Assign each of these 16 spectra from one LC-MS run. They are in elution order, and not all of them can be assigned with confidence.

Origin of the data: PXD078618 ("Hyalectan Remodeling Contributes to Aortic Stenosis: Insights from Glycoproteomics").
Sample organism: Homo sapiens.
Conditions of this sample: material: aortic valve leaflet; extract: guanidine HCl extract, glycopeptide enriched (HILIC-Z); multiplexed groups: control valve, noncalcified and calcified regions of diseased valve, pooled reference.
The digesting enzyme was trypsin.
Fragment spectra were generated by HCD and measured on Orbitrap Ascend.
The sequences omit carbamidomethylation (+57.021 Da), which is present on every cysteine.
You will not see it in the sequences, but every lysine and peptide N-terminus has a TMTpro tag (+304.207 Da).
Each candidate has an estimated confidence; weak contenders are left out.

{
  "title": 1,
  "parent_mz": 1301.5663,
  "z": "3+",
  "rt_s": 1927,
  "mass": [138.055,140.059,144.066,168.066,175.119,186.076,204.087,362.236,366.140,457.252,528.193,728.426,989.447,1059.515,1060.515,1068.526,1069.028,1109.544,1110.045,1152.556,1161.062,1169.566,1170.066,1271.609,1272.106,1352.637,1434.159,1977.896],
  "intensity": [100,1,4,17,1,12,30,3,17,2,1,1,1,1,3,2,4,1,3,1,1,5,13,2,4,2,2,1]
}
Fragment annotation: none made
ID: none found

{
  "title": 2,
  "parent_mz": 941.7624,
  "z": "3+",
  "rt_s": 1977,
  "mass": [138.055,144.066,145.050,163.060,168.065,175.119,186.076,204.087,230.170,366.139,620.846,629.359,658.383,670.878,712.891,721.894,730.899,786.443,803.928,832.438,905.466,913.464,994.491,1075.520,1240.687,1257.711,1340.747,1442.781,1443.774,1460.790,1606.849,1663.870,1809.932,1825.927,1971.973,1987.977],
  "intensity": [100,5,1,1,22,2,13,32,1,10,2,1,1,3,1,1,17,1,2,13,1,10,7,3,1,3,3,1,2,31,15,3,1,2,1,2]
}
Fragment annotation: none made
ID: unknown

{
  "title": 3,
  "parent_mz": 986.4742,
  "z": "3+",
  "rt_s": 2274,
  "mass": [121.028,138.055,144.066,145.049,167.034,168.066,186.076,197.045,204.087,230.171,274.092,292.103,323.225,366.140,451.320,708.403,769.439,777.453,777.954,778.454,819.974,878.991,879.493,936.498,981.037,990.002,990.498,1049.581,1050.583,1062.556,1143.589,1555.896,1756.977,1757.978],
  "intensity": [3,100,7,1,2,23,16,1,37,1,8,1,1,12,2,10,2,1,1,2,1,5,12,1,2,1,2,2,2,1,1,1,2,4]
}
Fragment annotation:
y1+ 451.320
y3+ 708.403
oxonium HexNAc fragment 138.055
oxonium HexNAc fragment 144.066
oxonium HexNAc-2H2O 168.066
oxonium HexNAc-H2O 186.076
oxonium HexNAc 204.087
oxonium HexHexNAc 366.140
Y0++ 777.453
Y1++ 878.991
Y1+ 1756.977
Y0++ isotope 777.954
Y0++ 2nd isotope 778.454
ID: GGNVTLPCK carrying about 1404 Da of N-glycan of unsettled composition
Reliability: high

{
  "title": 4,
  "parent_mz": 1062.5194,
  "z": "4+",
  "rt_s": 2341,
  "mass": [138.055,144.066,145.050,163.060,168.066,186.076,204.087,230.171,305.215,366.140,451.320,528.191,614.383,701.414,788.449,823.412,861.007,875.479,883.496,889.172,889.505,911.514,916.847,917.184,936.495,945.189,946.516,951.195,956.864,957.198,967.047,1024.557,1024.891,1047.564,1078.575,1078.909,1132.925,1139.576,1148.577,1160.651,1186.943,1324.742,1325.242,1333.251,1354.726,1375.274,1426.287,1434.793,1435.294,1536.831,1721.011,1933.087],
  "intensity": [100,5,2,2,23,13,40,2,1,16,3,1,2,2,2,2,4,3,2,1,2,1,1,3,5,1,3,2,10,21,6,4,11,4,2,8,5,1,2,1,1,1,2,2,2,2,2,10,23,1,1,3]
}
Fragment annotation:
y1+ 451.320
y2+ 614.383
y3+ 701.414
y4+ 788.449
y5+ 875.479
y6+ 946.516
y7+ 1047.564
y8+ 1160.651
y10+ 1721.011
y10++ 861.007
y12+ 1933.087
y12++ 967.047
oxonium HexNAc fragment 138.055
oxonium HexNAc fragment 144.066
oxonium HexNAc-2H2O 168.066
oxonium HexNAc-H2O 186.076
oxonium HexNAc 204.087
oxonium HexHexNAc 366.140
oxonium Hex2HexNAc 528.191
Y0+++ 889.172
Y1+++ 956.864
Y2+++ 1024.557
Y3+++ 1078.575
Y0++ 1333.251
Y1++ 1434.793
tag ion 305.215
Y0+++ isotope 889.505
Y1+++ isotope 957.198
Y2+++ isotope 1024.891
Y3+++ isotope 1078.909
Y1++ isotope 1435.294
ID: N(+1581.56)NSIPDKQITASSSYK
Reliability: high
Modifications: an N-glycan of composition HexNAc3Hex6 on N1
Bonds covered: 10 of 15
Order not shown by the fragments: N1-I4, P5-D6, K7-Q8

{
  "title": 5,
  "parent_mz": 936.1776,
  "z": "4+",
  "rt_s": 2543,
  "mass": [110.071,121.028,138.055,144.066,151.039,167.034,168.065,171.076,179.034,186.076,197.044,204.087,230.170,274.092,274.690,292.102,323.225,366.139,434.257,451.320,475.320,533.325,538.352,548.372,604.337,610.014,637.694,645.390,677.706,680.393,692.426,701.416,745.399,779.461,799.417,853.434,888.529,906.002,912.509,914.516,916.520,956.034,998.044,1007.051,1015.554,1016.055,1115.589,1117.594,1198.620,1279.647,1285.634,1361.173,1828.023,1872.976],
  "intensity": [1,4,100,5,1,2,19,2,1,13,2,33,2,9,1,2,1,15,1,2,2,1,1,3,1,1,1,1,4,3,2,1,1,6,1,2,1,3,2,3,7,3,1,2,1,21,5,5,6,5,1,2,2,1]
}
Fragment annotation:
y1+ 451.320
y2+ 538.352
y3+ 701.416
y5+ 912.509
b1+ 434.257
b2+ 533.325
b3+ 680.393
b4+ 779.461
b5+ 916.520
a5+ 888.529
oxonium HexNAc fragment 138.055
oxonium HexNAc fragment 144.066
oxonium HexNAc-2H2O 168.065
oxonium HexNAc-H2O 186.076
oxonium HexNAc 204.087
oxonium NeuAc-H2O 274.092
oxonium NeuAc 292.102
oxonium HexHexNAc 366.139
Y0+++ 610.014
Y1+++ 677.706
Y2+++ 745.399
Y3+++ 799.417
Y4+++ 853.434
Y0++ 914.516
Y1++ 1016.055
Y2++ 1117.594
Y3++ 1198.620
Y4++ 1279.647
Y0+ 1828.023
imm H 110.071
ID: EVFVHPN(+1913.68)YSK
Reliability: high
Modifications: an N-glycan of composition HexNAc4Hex5NeuAc1 on N7
Bonds covered: 8 of 9
Order not shown by the fragments: P6-N7

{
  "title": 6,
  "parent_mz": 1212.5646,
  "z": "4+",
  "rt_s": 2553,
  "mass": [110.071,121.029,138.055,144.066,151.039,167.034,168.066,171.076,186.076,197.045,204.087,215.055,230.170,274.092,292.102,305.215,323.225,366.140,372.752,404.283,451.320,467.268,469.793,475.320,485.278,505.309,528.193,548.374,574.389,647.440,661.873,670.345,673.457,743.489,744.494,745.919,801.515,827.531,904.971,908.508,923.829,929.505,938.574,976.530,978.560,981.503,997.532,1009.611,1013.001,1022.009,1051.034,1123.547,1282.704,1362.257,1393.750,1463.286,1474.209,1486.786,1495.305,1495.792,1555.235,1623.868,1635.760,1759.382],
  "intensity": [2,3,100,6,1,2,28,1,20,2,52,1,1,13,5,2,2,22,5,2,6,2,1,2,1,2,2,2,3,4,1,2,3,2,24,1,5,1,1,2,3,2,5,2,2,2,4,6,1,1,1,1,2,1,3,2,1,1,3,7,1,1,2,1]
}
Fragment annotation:
y1+ 451.320
y3+ 647.440
y4+ 744.494
y4++ 372.752
y6+ 978.560
b1+ 404.283
b2+ 475.320
b3+ 574.389
b4+ 673.457
b5+ 801.515
b6+ 938.574
b6++ 469.793
b7+ 1009.611
b7++ 505.309
b10++ 661.873
b13+ 1623.868
b15++ 904.971
b17++ 1022.009
y5-CH4SO+ 827.531
b12-H2O++ 745.919
b17-H2O++ 1013.001
oxonium HexNAc fragment 138.055
oxonium HexNAc fragment 144.066
oxonium HexNAc-2H2O 168.066
oxonium HexNAc-H2O 186.076
oxonium HexNAc 204.087
oxonium HexHexNAc 366.140
oxonium Hex2HexNAc 528.193
Y0+++ 929.505
Y0++ 1393.750
Y1++ 1495.305
imm H 110.071
tag ion 305.215
ID: VAVVQHAPSESVDNASM(+15.99)PPVK with an N-glycan of about 2061 Da, composition not settled
Reliability: high

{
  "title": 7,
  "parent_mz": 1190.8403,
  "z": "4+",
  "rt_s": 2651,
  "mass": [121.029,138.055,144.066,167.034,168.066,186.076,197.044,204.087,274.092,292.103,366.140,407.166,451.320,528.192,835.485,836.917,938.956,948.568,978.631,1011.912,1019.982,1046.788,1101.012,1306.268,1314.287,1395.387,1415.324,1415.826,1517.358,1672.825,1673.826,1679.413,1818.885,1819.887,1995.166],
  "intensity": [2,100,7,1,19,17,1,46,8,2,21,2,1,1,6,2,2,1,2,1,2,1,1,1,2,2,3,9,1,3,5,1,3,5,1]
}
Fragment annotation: none made
ID: no reliable match

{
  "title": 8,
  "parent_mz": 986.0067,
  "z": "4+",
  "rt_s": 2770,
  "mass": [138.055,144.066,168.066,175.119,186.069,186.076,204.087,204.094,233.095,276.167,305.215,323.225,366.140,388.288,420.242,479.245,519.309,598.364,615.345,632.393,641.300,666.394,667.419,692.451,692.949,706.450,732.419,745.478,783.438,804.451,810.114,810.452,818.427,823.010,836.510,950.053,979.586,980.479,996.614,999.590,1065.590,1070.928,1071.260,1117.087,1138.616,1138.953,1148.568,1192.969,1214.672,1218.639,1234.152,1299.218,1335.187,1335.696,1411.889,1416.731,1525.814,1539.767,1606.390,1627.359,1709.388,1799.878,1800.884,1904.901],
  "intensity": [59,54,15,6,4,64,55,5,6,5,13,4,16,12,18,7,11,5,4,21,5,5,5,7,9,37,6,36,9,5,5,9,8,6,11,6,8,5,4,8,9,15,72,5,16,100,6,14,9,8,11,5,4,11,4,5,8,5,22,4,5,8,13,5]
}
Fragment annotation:
y1+ 175.119
y2+ 276.167
y5+ 615.345
y7+ 783.438
y14+ 1539.767
y16+ 1799.878
b1+ 420.242
b2+ 519.309
b3+ 632.393
b4+ 745.478
b6+ 979.586
b7+ 1411.889
b7++ 706.450
b9++ 836.510
b12+++ 666.394
b16++ 1214.672
b16+++ 810.114
oxonium HexNAc fragment 138.055
oxonium HexNAc fragment 144.066
oxonium HexNAc-2H2O 168.066
oxonium HexNAc-H2O 186.076
oxonium HexNAc 204.087
oxonium HexHexNAc 366.140
Y0+++ 1070.928
Y1+++ 1138.616
internal PHK 667.419
tag ion 305.215
b16+++ isotope 810.452
y16+ isotope 1800.884
ID: DVLLPHKPYPEVSQSEPAPLETR + O-linked sugar of composition HexNAc2Hex2 (+730.264 Da) (site open)
Reliability: high

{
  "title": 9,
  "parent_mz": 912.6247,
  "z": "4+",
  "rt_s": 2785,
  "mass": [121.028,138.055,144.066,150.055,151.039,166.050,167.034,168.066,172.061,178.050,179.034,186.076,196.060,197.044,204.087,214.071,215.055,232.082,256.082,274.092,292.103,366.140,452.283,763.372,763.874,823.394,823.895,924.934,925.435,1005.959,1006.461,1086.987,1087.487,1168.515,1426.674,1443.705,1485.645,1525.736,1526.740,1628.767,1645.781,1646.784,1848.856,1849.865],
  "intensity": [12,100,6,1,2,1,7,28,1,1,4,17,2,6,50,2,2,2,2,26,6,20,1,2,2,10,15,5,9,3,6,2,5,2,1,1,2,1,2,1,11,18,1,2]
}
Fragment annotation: none made
ID: unknown

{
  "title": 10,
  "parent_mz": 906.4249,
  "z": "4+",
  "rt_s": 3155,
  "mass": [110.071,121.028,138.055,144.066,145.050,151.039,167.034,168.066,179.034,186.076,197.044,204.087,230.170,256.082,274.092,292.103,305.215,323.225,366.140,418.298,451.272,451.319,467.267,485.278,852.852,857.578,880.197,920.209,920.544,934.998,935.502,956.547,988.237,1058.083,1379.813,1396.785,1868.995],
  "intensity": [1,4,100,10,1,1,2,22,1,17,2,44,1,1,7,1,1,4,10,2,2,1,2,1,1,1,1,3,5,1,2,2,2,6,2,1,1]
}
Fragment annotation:
y1+ 451.319
b1+ 418.298
oxonium HexNAc fragment 138.055
oxonium HexNAc fragment 144.066
oxonium HexNAc-2H2O 168.066
oxonium HexNAc-H2O 186.076
oxonium HexNAc 204.087
oxonium NeuAc-H2O 274.092
oxonium NeuAc 292.103
oxonium HexHexNAc 366.140
Y0++ 956.547
Y1++ 1058.083
tag ion 305.215
ID: LTQGICLEQN(+1710.60)K
Reliability: high
Modifications: an N-glycan of composition HexNAc3Hex5NeuAc1 on N10
Bonds covered: 2 of 10
Order not shown by the fragments: T2-N10

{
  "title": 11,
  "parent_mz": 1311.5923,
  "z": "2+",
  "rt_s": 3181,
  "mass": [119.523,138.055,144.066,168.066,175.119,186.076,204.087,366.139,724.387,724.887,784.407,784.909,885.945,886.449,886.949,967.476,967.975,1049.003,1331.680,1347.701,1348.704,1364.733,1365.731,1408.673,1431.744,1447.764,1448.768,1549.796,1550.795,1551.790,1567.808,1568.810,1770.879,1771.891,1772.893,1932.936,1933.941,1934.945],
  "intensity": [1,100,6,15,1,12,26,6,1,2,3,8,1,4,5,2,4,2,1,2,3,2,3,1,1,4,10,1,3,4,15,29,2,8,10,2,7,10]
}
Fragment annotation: none made
ID: no peptide assigned

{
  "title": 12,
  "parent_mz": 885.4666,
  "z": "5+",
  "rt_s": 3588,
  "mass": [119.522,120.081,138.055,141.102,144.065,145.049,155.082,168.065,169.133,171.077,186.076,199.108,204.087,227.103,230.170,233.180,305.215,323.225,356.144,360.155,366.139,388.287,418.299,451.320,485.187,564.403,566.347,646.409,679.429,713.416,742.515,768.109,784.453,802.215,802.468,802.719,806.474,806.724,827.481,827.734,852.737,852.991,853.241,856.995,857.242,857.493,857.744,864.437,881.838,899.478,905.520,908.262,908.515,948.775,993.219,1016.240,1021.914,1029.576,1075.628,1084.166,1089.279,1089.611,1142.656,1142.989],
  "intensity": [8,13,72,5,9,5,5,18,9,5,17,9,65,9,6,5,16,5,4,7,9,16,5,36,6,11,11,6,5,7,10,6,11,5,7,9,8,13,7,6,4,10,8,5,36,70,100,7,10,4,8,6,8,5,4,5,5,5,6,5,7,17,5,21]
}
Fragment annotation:
y1+ 451.320
y2+ 566.347
y3+ 713.416
y4+ 784.453
y5+ 899.478
y10++ 908.515
b1+ 418.299
b3+ 646.409
oxonium HexNAc fragment 138.055
oxonium HexNAc fragment 144.065
oxonium HexNAc-2H2O 168.065
oxonium HexNAc-H2O 186.076
oxonium HexNAc 204.087
oxonium HexHexNAc 366.139
Y0++++ 806.474
Y1++++ 857.242
Y1+++ 1142.656
imm F 120.081
tag ion 305.215
Y0++++ isotope 806.724
Y1++++ isotope 857.493
Y1++++ 2nd isotope 857.744
ID: LIDNNKTEKEILDAFDK carrying about 1200 Da of N-glycan of unsettled composition
Reliability: high

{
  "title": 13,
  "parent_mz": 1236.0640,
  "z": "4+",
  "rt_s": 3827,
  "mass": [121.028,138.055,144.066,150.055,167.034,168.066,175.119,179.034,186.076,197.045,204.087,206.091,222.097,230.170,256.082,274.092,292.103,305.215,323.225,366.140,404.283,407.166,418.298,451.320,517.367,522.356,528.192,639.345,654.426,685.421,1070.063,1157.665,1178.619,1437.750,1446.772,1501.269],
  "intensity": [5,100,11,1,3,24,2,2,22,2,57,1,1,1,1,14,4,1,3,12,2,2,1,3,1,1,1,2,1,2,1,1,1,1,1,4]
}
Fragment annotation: none made
ID: not identified

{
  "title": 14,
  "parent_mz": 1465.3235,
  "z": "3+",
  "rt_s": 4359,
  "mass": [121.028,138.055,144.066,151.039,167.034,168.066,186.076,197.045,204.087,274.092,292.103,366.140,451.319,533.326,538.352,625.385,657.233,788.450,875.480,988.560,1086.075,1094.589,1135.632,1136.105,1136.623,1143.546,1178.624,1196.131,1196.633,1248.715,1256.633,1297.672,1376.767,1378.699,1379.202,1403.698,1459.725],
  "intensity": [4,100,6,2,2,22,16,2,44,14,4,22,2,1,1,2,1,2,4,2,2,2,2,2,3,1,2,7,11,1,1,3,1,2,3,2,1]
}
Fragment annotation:
y1+ 451.319
y2+ 538.352
y3+ 625.385
y4+ 788.450
y5+ 875.480
y6+ 988.560
y7+ 1135.632
y8+ 1248.715
y9+ 1376.767
oxonium HexNAc fragment 138.055
oxonium HexNAc fragment 144.066
oxonium HexNAc-2H2O 168.066
oxonium HexNAc-H2O 186.076
oxonium HexNAc 204.087
oxonium NeuAc-H2O 274.092
oxonium NeuAc 292.103
oxonium HexHexNAc 366.140
oxonium HexHexNAcNeuAc 657.233
Y0++ 1094.589
Y1++ 1196.131
Y2++ 1297.672
Y3++ 1378.699
Y4++ 1459.725
Y1++ isotope 1196.633
Y3++ isotope 1379.202
ID: N(+2204.77)ETYQLFLSYSSK via the M+1 peak
Reliability: high
Modifications: an N-glycan of composition HexNAc4Hex5NeuAc2 on N1
Bonds covered: 9 of 12
Order not shown by the fragments: N1-Y4

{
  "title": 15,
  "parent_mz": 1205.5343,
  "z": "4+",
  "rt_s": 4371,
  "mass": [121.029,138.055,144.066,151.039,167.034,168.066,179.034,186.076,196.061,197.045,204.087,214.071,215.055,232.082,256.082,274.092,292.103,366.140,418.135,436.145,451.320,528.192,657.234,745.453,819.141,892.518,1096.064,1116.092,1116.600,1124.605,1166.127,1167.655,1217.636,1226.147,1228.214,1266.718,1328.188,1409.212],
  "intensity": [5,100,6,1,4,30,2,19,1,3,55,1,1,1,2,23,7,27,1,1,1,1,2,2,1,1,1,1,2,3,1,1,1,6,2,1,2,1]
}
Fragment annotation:
y1+ 451.320
b5+ 745.453
b6+ 892.518
b8+ 1167.655
b9+ 1266.718
oxonium HexNAc fragment 138.055
oxonium HexNAc fragment 144.066
oxonium HexNAc-2H2O 168.066
oxonium HexNAc-H2O 186.076
oxonium HexNAc 204.087
oxonium NeuAc-H2O 274.092
oxonium NeuAc 292.103
oxonium HexHexNAc 366.140
oxonium Hex2HexNAc 528.192
oxonium HexHexNAcNeuAc 657.234
Y0++ 1124.605
Y1++ 1226.147
ID: AGLQAFFQVQECN(+2569.90)K via the M+1 peak
Reliability: high
Modifications: an N-glycan of composition HexNAc5Hex6NeuAc2 on N13
Bonds covered: 5 of 13
Order not shown by the fragments: A1-A5, F7-Q8, Q10-N13

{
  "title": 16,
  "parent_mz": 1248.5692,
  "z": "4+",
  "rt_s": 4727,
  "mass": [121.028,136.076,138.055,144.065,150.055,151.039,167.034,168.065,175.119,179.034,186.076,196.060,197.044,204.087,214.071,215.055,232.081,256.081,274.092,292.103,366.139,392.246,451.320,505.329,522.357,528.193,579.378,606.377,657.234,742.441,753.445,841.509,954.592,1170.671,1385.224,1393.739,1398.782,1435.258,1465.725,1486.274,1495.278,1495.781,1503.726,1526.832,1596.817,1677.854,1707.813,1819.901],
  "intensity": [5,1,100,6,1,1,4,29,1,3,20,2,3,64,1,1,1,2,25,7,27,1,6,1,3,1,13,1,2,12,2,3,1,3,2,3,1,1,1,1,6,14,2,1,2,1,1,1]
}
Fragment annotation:
y1+ 451.320
y2+ 522.357
y3+ 579.378
y4+ 742.441
y5+ 841.509
y6+ 954.592
y8+ 1170.671
y10+ 1398.782
y11+ 1526.832
b1+ 392.246
b2+ 505.329
b3+ 606.377
b4+ 753.445
b10+ 1503.726
oxonium HexNAc fragment 138.055
oxonium HexNAc fragment 144.065
oxonium HexNAc-2H2O 168.065
oxonium HexNAc-H2O 186.076
oxonium HexNAc 204.087
oxonium NeuAc-H2O 274.092
oxonium NeuAc 292.103
oxonium HexHexNAc 366.139
oxonium Hex2HexNAc 528.193
oxonium HexHexNAcNeuAc 657.234
Y0++ 1393.739
Y1++ 1495.278
Y2++ 1596.817
Y3++ 1677.854
imm Y 136.076
Y1++ isotope 1495.781
ID: SLTFN(+2204.77)ETYQDISELVYGAK
Reliability: high
Modifications: an N-glycan of composition HexNAc4Hex5NeuAc2 on N5
Bonds covered: 14 of 18
Order not shown by the fragments: N5-Y8, S12-E13